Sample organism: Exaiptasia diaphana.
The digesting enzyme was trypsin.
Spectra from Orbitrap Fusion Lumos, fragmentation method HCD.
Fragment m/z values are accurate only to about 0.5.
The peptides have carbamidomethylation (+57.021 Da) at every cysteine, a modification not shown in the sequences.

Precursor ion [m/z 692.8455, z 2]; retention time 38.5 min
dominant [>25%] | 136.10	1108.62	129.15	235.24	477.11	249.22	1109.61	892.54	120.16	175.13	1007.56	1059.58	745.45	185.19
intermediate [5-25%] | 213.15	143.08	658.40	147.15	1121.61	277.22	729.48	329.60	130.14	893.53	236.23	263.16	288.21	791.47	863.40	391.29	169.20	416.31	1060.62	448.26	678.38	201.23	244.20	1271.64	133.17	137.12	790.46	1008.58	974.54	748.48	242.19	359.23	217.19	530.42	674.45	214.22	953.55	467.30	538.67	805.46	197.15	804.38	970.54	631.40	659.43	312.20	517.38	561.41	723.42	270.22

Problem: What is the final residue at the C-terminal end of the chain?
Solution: Arginine (R).

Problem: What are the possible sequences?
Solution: IYTDFNNTLQR (confidence 0.98)

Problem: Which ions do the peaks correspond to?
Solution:
136.10: Y immonium
1108.62: y9
249.22: a2
1109.61: y9 iso1
892.54: y7
120.16: F immonium
175.13: y1
1007.56: y8
745.45: y6
277.22: b2
893.53: y7 iso1
416.31: y3
1271.64: y10
1008.58: y8 iso1
631.40: y5
517.38: y4

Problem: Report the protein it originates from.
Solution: Secreted protein (A0A913WZD0), residues 177 to 187.

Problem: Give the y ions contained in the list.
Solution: y1, y3, y4, y5, y6, y7, y8, y9 and y10.

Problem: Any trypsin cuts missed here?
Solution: No, none.

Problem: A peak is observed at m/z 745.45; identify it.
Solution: m/z: 745.45 | Ion: y6 | Description: the last 6 residues (NNTLQR), charge 1+